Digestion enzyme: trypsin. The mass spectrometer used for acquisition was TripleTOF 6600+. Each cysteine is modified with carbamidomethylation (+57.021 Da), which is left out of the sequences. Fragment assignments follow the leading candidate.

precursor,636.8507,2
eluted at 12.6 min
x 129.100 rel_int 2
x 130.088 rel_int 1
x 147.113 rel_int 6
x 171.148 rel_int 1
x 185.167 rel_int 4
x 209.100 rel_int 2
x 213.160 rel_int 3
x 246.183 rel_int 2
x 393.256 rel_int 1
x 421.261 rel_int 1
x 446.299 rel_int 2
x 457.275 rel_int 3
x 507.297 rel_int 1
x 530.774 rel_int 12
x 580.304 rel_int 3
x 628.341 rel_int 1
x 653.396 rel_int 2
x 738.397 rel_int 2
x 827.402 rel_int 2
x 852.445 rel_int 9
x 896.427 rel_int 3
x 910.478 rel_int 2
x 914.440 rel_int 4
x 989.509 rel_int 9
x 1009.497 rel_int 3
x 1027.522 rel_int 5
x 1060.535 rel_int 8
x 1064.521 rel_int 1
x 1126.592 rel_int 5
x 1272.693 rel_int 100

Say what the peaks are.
{"147.113": "y1 +K", "246.183": "y2 +V", "446.299": "y4 +SI", "738.397": "y6 +YE", "852.445": "y7 +N", "989.509": "y8 +H", "1060.535": "y9 +A", "530.774": "y9++", "580.304": "y10++ +V", "213.160": "b2 +LV", "421.261": "b4 +AH", "827.402": "b7 +NYE", "914.440": "b8 +S", "1027.522": "b9 +I", "1126.592": "b10 +V", "130.088": "y1-NH3", "896.427": "b8-H2O", "1009.497": "b9-H2O", "185.167": "a2", "628.341": "precursor-NH3++", "1272.693": "precursor"}

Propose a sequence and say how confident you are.
LVAHNYESIVK
Assignment confidence: 0.99

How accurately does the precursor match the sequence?
Calculated m/z 636.8510 implies an error of -0.4 ppm.